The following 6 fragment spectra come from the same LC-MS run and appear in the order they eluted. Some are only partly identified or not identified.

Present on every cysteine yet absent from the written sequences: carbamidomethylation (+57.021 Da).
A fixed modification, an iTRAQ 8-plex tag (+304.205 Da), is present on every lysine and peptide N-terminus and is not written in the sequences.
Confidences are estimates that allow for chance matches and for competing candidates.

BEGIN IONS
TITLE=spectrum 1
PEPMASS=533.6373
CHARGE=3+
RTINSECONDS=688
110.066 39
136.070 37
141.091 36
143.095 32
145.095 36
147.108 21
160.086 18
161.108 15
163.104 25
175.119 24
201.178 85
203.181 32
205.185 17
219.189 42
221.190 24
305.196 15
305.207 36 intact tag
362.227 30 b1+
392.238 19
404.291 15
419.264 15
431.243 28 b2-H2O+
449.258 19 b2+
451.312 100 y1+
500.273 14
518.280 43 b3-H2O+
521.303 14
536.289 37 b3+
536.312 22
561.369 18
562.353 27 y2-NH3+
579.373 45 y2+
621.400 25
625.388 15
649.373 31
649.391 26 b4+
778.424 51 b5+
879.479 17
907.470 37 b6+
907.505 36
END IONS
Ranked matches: {"GSSLEEIQK": "fairly confident, 90%"}
PTMs: only the fixed ones | Precursor error: -14.7 ppm | Matched intensity: 39% | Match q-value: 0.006 | Precursor neutral mass: 1597.890 Da

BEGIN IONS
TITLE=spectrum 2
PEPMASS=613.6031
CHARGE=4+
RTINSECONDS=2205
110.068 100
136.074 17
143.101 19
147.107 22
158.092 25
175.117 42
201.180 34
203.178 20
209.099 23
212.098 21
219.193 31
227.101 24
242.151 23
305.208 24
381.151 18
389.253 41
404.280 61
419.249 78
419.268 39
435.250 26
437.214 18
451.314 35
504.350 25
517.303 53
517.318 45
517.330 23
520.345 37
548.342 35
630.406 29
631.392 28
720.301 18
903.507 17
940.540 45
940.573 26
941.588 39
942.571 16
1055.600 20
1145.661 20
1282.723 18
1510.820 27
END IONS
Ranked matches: no peptide assigned
Precursor neutral mass: 2450.383 Da

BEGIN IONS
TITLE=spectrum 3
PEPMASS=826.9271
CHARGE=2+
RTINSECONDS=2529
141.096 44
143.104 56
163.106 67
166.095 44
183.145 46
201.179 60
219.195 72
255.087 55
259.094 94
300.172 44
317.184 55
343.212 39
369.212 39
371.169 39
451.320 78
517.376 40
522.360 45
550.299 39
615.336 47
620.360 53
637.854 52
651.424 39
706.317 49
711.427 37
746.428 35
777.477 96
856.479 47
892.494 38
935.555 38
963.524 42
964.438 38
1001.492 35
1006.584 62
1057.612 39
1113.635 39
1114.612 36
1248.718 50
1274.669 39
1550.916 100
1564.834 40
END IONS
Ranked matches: no peptide assigned
Precursor neutral mass: 1651.840 Da

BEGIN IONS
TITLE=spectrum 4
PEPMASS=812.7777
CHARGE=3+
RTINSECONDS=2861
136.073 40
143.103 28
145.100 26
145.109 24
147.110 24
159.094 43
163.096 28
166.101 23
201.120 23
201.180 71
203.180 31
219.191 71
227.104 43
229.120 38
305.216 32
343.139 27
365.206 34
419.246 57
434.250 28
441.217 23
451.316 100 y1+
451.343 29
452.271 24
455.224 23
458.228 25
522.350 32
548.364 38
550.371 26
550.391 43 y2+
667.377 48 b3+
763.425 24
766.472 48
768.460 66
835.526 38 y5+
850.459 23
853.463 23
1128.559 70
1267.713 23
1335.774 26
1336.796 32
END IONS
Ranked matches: {"FSQMNTDLFGGVDAVVK": "leaning, 65%"}
Precursor neutral mass: 2435.311 Da

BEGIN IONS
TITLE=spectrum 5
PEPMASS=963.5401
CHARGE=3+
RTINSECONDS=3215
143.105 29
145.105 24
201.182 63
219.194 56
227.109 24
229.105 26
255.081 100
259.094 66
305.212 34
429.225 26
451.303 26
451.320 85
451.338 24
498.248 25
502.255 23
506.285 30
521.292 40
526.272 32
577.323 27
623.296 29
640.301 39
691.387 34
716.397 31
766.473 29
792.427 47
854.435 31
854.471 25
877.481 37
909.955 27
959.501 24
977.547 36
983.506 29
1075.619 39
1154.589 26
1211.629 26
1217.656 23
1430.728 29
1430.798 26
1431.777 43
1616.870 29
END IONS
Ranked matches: unidentified
Precursor neutral mass: 2887.598 Da

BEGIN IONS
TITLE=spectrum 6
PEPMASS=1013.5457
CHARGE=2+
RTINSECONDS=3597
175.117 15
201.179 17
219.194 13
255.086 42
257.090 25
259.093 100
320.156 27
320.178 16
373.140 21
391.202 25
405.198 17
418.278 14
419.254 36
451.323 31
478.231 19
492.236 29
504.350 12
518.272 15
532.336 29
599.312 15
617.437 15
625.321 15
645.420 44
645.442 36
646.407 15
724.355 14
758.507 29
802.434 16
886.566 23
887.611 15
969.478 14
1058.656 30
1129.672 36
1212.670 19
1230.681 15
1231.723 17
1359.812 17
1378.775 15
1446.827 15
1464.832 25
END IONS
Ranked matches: unknown
Precursor neutral mass: 2025.077 Da

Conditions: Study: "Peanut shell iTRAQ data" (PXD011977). The biological source of the sample is Arachis hypogaea. Proteins were subjected to digestion with trypsin. The data come from TripleTOF 5600.